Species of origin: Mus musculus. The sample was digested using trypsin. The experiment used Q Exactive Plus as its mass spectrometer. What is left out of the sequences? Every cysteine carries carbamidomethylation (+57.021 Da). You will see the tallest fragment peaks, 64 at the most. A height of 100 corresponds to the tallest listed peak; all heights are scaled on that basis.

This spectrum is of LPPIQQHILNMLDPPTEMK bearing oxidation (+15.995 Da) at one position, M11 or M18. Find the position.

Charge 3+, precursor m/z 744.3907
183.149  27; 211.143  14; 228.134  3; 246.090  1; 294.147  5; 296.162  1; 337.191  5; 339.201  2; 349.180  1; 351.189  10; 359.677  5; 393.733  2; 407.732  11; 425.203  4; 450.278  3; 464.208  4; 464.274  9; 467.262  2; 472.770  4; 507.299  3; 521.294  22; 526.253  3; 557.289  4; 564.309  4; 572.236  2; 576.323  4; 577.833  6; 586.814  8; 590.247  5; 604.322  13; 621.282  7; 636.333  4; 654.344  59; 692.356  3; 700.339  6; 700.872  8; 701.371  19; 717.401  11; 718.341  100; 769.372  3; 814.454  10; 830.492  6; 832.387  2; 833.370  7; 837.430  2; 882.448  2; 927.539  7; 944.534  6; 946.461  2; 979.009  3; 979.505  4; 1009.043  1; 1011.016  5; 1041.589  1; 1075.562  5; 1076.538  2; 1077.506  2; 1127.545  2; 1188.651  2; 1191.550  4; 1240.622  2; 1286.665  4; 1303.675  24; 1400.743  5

M18 is the site: LPPIQQHILNMLDPPTEM[Oxidation]K. The ion evidence from y5 at 621.282, y6 at 718.341 and y7 at 833.370 matches a modified M18 and not a modification on M11.

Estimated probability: 0.99
Fragment matches:
y2 +M[Oxidation]K	294.147
y5 +PTE	621.282
y6 +P	718.341
y6++	359.677
y7 +D	833.370
y8 +L	946.461
y9 +M	1077.506
y10 +N	1191.550
y17++	1011.016
b2 +LP	211.143
b7	814.454
b7++	407.732
b8 +I	927.539
b8++	464.274
b10++ +LN	577.833
y5-CH4SO	557.289
y6-CH4SO	654.344
y6-H2O	700.339
y10-CH4SO	1127.545
y11-CH4SO	1240.622
y13-NH3++	769.372
y17-CH4SO++	979.009
a2	183.149
int LN	228.134
int NM	246.090
int PPT	296.162
int PIQ	339.201
int PPTE	425.203
int PIQQ	467.262
int PPIQQ	564.309
int PPTEM[Oxidation]	572.236
int PIQQH	604.322
int PPIQQH	701.371
int PIQQHI	717.401
y17-CH4SO++ M+1	979.505